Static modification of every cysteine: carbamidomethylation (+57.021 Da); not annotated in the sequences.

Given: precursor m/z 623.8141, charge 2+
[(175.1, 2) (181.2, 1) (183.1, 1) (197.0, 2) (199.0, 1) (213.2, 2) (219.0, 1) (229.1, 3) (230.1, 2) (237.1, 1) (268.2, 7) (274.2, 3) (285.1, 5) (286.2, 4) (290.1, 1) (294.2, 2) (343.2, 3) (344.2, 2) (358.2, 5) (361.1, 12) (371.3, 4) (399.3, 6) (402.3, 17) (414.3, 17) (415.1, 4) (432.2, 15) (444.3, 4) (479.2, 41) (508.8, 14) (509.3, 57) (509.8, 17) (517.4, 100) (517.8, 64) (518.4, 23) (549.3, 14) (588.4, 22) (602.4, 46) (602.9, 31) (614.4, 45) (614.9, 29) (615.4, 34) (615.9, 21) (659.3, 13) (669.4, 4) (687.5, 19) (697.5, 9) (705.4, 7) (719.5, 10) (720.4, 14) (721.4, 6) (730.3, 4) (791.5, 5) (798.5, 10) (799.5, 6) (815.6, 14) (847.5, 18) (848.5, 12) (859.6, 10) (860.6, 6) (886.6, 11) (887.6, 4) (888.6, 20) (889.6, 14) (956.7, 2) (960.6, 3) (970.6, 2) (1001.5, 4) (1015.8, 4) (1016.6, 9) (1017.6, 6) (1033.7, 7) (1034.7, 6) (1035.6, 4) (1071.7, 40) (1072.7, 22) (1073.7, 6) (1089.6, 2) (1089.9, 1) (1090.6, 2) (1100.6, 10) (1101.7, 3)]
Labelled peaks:
229.1  y2-NH3
343.2  b3-H2O
361.1  b3
399.3  y7-H2O^2+
402.3  y3
414.3  b4-H2O
432.2  b4
509.3  y9^2+
517.4  y4
588.4  y5
614.4  p-H2O^2+
659.3  b6
669.4  y6-H2O
687.5  y6
730.3  b7
798.5  y7-NH3
799.5  y7-NH3 13C
815.6  y7
886.6  y8
887.6  y8 13C
1001.5  b9
1100.6  b10
1101.7  b10 13C
Sequence: [Carbamyl]-ADMAQVADRVK
Probability correct: 80%
Neutral mass: 1245.614 Da

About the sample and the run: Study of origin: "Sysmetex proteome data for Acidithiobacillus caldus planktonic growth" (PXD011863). The material is from Acidithiobacillus caldus. Part of a biomining project studying planktonic and mineral-attached (biofilm) cells of acidophilic bacteria during chalcopyrite bioleaching, alone or in combinations and inoculation orders. This dataset holds proteomes of planktonic Acidithiobacillus caldus cells. Sample details: material: planktonic cells. Proteins were proteolysed with trypsin. Note that the instrument was LTQ Orbitrap Elite. The fragment scans are low resolution (about ±0.5 m/z).